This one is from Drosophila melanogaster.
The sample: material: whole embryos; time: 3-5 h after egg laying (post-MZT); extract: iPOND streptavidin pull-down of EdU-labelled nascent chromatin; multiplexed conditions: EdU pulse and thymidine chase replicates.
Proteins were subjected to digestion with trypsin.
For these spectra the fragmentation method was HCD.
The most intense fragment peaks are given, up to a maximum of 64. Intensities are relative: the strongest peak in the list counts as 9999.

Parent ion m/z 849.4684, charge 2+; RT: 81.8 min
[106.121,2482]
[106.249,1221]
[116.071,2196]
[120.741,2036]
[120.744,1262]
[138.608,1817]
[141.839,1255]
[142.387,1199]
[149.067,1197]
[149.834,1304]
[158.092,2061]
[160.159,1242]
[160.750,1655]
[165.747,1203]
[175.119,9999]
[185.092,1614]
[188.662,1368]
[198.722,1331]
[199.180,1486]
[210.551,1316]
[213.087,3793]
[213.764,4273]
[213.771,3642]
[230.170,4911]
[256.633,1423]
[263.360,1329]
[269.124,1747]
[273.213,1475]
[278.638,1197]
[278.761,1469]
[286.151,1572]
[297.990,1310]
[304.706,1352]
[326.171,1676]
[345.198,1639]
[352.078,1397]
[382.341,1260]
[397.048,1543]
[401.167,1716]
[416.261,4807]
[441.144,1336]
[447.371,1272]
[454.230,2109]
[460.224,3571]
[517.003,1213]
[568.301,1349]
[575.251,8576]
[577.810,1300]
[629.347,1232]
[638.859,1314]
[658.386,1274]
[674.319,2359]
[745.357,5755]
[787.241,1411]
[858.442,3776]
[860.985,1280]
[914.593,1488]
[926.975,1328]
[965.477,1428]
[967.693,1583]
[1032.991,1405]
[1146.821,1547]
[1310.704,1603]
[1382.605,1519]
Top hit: [+229.1629]-DDDVALIVPDLQR
Assignment confidence: near certain, 99%
Modified residues: a TMT 6/10/11-plex tag on the N-terminus
Molecular formula: C71[13C]4H125N18[15N]O25
Intensity explained: 41%
Cleavages seen: 8 of 12
Ions assigned: 158.09 = y1-NH3, 175.12 = y1, 230.17 = tag ion, 286.15 = y2-NH3, 326.17 = int. PDL, 345.20 = b1, 401.17 = int. DDVA, 416.26 = y3, 454.23 = int. PDLQ, 460.22 = b2, 575.25 = b3, 674.32 = b4, 745.36 = b5, 858.44 = b6